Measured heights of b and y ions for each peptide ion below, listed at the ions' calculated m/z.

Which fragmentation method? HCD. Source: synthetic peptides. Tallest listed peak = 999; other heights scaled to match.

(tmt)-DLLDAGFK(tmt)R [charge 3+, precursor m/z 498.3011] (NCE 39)
(404.256,999) <y5++>
(686.392,340) <b4+>
(458.281,120) <b2+>
(345.197,110) <b1+>
(175.119,100) <y1+>
(574.853,100) <y8++>
(571.365,70) <b3+>
(659.892,50) <b8++>
(814.451,30) <b6+>
(368.737,20) <y4++>
(461.769,20) <y6++>
(518.311,20) <y7++>
(757.429,20) <b5+>
(266.692,10) <y2++>

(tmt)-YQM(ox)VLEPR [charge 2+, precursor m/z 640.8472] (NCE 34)
(272.172,999) <y2+>
(175.119,130) <y1+>
(393.234,100) <b1+>
(521.292,90) <b2+>
(1009.523,80) <b6+>
(668.328,40) <b3+>
(767.396,40) <b4+>
(613.367,30) <y5+>
(880.480,30) <b5+>
(514.298,20) <y4+>
(401.214,10) <y3+>
(888.461,10) <y7+>

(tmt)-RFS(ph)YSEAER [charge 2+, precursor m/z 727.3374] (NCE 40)
(175.119,999) <y1+>
(375.199,360) <y3+>
(386.271,290) <b1+>
(754.337,130) <y6+>
(304.162,50) <y2+>
(504.241,40) <y4+>
(533.340,40) <b2+>

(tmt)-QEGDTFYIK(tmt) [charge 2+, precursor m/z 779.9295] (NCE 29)
(659.320,999) <b4+>
(376.276,749) <y1+>
(900.539,729) <y5+>
(487.271,430) <b2+>
(358.229,390) <b1+>
(1183.583,370) <b8+>
(1070.499,340) <b7+>
(1072.588,330) <y7+>
(1201.630,310) <y8+>
(489.360,250) <y2+>
(907.436,220) <b6+>
(652.423,210) <y3+>
(799.492,170) <y4+>
(760.367,150) <b5+>
(544.293,50) <b3+>
(1015.566,50) <y6+>